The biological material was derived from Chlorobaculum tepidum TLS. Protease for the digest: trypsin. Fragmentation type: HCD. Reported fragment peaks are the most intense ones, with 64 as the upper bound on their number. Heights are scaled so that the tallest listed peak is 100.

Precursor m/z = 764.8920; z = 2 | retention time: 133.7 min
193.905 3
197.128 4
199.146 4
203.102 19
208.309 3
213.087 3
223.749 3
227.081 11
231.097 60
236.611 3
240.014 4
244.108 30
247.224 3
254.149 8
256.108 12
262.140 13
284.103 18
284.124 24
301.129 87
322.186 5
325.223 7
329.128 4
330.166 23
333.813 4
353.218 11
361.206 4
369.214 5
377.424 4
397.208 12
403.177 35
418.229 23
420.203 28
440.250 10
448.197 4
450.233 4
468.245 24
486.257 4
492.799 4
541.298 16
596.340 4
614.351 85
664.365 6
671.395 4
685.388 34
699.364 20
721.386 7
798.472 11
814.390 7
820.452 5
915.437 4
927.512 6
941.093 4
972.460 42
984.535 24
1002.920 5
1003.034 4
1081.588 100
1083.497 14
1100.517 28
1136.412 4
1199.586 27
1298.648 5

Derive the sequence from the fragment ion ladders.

Precursor neutral mass is 1527.769 Da (m/z 764.8920, charge state 2+).

y ladder from the C-terminus, baseline water + proton = 19.018:
y2 262.140: +243.122 = a gap that fits D + K, or R + S (order open)
y3 361.206: +99.066 = V
y4 418.229: +57.023 = G
y6 614.351: +196.122 = a gap that fits P + V (order open)
y7 685.388: +71.037 = A
y8 798.472: +113.084 = L/I
y9 927.512: +129.040 = E
y10 984.535: +57.023 = G
y11 1081.588: +97.053 = P
From the last y ion to the whole peptide (MH+): 447.19 = an open gap

The b-ion series, read from the N-terminus, with a start of 1.007 (one proton):
b2 244.108: +243.101 = a gap that fits D + Q, or E + N, or G + W (order open)
b3 301.129: +57.021 = G
b4 448.197: +147.068 = F
b? 915.437: +467.240 = an open gap

Reading, N- to C-terminus: <243.101>GFPGELA<196.122>GV<243.122> (unresolved stretches are given as masses). L = Leu or Ile.

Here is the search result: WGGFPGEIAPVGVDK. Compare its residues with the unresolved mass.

243.101: WG, 243.101 by calculation
196.122: PV, 196.121 by calculation
243.122: DK, 243.122 by calculation
Whole peptide: calculated 1527.772 Da, measured 1527.769.

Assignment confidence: 0.99
Assigned peaks:
197.128: int. PV
244.108: b2
254.149: int. PVG
262.140: y2
284.124: int. PGE
301.129: b3
353.218: int. PVGV
361.206: y3
397.208: int. PGEI
418.229: y4
420.203: a4
448.197: b4
468.245: int. PGEIA
541.298: y11^2
596.340: y6-18
614.351: y6
685.388: y7
798.472: y8
915.437: b9
927.512: y9
984.535: y10
1081.588: y11